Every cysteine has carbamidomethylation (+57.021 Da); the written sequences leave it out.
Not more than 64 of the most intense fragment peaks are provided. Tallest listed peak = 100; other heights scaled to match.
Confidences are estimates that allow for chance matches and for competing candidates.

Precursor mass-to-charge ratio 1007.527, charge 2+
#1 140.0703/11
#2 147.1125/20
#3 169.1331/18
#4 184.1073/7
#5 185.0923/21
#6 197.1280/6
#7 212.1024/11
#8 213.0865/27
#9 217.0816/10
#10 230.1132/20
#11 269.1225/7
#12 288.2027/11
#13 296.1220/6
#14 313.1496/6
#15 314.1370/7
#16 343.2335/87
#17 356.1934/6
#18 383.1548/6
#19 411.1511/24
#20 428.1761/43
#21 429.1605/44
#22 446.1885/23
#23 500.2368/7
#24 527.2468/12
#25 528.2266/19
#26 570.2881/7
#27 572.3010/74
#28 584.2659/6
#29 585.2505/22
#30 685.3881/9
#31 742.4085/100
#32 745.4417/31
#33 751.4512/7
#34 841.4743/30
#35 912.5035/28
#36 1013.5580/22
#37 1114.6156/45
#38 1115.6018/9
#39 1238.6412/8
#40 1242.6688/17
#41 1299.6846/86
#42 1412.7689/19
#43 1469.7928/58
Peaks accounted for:
  147.1125 y1
  343.2335 y3
  572.3010 y6
  685.3881 y7
  742.4085 y8
  841.4743 y9
  912.5035 y10
  1013.5580 y11
  1114.6156 y12
  1242.6688 y13
  1299.6846 y14
  1412.7689 y15
  1469.7928 y16
  230.1132 b2
  446.1885 b4
  212.1024 b2-H2O
  213.0865 b2-NH3
  313.1496 b3-H2O
  314.1370 b3-NH3
  428.1761 b4-H2O
  429.1605 b4-NH3
  527.2468 b5-H2O
  528.2266 b5-NH3
  584.2659 b6-H2O
  585.2505 b6-NH3
  169.1331 internal PV-CO
  197.1280 internal PV
  217.0816 internal TD
  356.1934 internal GLGQ
Interpretation: QTTDVGLGQTTAVGIGGDPVK [0.99]
PTMs: none
Monoisotopic mass: 2013.0378 Da
Matched intensity: 84%
Backbone bonds with an ion: 15 of 20
Residues the ladder does not order: Q1-T2, T3-D4, G16-D18, P19-V20

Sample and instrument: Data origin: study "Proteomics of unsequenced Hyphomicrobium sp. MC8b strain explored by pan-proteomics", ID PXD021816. This one is from Hyphomicrobium sp. MC8b. Sample details: strain: MC8b; material: cells; medium: mineral minimal medium; time: exponential phase; genome: PRJEB40967. Digestion was done with trypsin. Instrument | Q Exactive HF.